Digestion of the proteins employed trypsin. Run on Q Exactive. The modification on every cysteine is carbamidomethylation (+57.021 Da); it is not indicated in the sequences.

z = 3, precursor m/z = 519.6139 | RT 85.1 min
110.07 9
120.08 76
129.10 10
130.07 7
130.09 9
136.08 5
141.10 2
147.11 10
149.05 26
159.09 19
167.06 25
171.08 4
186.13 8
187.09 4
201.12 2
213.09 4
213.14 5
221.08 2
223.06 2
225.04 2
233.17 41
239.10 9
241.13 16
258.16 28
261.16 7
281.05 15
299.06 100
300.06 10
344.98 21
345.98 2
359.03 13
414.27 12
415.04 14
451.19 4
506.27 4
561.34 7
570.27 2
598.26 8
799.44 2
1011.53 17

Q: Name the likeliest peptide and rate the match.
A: FIWVPDTHFPGIK
Confidence in the match: very strong

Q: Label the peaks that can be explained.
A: 110.07: imm(H), 120.08: imm(F), 129.10: y1-H2O, 130.09: y1-NH3, 147.11: y1, 159.09: imm(W), 233.17: a2, 261.16: b2, 414.27: y4, 451.19: int PDTH, 506.27: y9++, 561.34: y5, 598.26: int PDTHF, 799.44: y7, 1011.53: y9

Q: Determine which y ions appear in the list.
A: y1, y4, y5, y7 and y9.

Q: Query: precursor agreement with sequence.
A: The m/z calculates to 519.6135, so the error is +0.7 ppm.

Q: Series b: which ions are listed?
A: b2.

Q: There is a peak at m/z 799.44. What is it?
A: Peak at m/z 799.44, assigned y7: the last 7 residues (THFPGIK), charge 1+.